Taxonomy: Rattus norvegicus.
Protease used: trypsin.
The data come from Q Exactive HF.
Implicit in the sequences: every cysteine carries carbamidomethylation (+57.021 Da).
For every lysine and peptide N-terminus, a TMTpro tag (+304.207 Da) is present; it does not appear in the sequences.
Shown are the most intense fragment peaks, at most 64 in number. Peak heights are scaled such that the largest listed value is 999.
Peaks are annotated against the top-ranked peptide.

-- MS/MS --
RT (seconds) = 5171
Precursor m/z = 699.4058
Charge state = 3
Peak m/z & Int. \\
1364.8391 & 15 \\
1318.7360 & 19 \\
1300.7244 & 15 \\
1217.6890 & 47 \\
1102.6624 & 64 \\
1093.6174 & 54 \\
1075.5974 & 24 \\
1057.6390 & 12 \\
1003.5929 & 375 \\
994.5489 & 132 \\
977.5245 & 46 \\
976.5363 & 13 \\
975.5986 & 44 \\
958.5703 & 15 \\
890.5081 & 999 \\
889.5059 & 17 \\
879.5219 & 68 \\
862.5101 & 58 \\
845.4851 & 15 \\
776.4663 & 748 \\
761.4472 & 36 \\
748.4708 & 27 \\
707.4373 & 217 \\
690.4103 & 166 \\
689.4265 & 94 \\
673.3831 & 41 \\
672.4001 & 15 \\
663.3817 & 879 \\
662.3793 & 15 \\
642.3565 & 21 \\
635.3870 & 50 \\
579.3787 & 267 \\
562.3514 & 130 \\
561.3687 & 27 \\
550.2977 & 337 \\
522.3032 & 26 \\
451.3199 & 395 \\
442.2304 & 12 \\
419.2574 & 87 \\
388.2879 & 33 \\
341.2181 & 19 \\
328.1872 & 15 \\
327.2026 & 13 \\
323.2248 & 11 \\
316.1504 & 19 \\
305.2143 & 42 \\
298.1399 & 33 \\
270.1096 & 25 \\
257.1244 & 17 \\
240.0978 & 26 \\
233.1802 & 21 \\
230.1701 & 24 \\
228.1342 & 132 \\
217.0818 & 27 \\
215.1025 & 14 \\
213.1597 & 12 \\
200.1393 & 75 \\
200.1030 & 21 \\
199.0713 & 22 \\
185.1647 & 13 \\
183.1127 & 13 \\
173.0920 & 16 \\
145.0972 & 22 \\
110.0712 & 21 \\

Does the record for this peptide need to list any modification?
None.

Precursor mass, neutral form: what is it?
2095.196 Da, calculated as (m/z − 1.00728) × 3.

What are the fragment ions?
* 451.3199 = y1
* 579.3787 = y2
* 707.4373 = y3
* 879.5219 = y5
* 994.5489 = y6
* 1093.6174 = y7
* 419.2574 = b1
* 550.2977 = b2
* 663.3817 = b3
* 776.4663 = b4
* 890.5081 = b5
* 1003.5929 = b6
* 1102.6624 = b7
* 1217.6890 = b8
* 1318.7360 = b9
* 561.3687 = y2-H2O
* 562.3514 = y2-NH3
* 689.4265 = y3-H2O
* 690.4103 = y3-NH3
* 761.4472 = y4-NH3
* 976.5363 = y6-H2O
* 977.5245 = y6-NH3
* 1075.5974 = y7-H2O
* 1300.7244 = b9-H2O
* 522.3032 = a2
* 635.3870 = a3
* 748.4708 = a4
* 862.5101 = a5
* 975.5986 = a6
* 145.0972 = int(TA-CO)
* 173.0920 = int(TA)
* 185.1647 = int(IV-CO)
* 199.0713 = int(DT-H2O)
* 200.1030 = int(AQ)
* 200.1393 = int(IN-CO)
* 213.1597 = int(IV)
* 215.1025 = int(VD)
* 217.0818 = int(DT)
* 228.1342 = int(IN)
* 257.1244 = int(QQ)
* 298.1399 = int(VDT-H2O)
* 316.1504 = int(VDT)
* 327.2026 = int(NIV)
* 328.1872 = int(IVD)
* 341.2181 = int(LIN)
* 442.2304 = int(NIVD)
* 305.2143 = whole tag

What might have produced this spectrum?
#1 NMLINIVDTAQQK, 99%

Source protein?
SH3 and multiple ankyrin repeat domains protein 2 (Shank2, Q9QX74), residues 922 to 934; the same sequence is also encoded elsewhere (other genes: 1).